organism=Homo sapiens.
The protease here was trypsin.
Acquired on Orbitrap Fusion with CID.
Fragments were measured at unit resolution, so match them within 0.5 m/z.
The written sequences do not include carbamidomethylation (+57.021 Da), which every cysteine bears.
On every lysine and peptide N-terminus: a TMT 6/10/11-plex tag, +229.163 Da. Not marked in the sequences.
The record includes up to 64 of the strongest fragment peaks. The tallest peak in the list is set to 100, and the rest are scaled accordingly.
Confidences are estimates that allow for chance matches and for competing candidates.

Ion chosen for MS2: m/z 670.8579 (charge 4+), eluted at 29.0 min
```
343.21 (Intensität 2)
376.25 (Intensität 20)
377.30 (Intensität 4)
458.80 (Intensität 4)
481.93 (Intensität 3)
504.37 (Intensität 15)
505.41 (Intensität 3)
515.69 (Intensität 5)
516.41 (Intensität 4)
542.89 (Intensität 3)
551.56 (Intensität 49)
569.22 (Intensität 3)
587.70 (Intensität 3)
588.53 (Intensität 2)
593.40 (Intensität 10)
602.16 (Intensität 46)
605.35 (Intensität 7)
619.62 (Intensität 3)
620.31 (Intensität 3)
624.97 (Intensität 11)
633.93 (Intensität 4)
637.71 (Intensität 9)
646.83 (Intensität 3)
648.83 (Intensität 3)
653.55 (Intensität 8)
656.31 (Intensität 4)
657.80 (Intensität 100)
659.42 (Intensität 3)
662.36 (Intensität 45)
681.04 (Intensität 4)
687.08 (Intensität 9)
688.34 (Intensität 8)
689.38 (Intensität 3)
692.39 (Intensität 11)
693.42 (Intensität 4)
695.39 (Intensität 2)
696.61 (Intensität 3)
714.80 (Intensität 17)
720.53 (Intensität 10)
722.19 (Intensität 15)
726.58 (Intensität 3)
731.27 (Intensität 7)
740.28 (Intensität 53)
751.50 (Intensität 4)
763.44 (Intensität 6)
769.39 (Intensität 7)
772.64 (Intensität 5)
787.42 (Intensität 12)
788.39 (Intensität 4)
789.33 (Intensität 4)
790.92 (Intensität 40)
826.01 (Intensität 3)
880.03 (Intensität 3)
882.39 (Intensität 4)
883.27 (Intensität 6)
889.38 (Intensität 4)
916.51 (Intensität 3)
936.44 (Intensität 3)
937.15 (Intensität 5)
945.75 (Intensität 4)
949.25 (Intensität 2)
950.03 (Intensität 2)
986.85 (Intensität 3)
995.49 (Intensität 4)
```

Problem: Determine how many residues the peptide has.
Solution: The peptide is 21 residues long.

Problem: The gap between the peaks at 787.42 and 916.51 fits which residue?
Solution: Spacing 129.09 -> glutamate (E), residue mass 129.04.

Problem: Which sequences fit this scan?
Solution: EETVVENATPDYAAGLVSTQK [confident, 99%]

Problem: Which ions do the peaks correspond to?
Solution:
376.25	y_1
377.30	y_1 13C
504.37	y_2
505.41	y_2 13C
605.35	y_3
624.97	y_10-H2O^2
633.93	y_10^2
688.34	b_4
689.38	b_4 13C
692.39	y_4
693.42	y_4 13C
740.28	y_12^2
769.39	b_5-H2O
787.42	b_5
788.39	b_5 13C
790.92	y_13^2
826.01	y_14^2
916.51	b_6

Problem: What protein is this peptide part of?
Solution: Negative elongation factor A (NELFA, Q9H3P2), residues 289 to 309.

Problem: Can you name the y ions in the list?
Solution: y1, y2, y3, y4, y10, y12, y13 and y14.